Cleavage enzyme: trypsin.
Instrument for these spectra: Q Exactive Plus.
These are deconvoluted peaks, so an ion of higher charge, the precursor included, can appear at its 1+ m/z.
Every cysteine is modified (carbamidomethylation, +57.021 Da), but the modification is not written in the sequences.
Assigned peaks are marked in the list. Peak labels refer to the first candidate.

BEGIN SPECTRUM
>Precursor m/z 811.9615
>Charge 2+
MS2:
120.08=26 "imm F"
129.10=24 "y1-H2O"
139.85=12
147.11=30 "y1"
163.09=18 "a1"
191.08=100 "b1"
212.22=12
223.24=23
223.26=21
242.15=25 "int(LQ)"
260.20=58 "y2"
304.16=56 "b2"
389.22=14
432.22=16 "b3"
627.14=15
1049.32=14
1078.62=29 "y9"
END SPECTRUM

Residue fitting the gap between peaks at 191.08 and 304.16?
They sit 113.08 apart, and that matches leucine or isoleucine (L/I) (residue mass 113.08).

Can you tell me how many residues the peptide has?
It has 13 residues.

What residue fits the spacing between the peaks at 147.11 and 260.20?
A difference of 113.09 is observed; it matches leucine or isoleucine (L/I), residue mass 113.08.

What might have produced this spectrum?
1. (carb)-FLQLTKFDDLVLK [85%]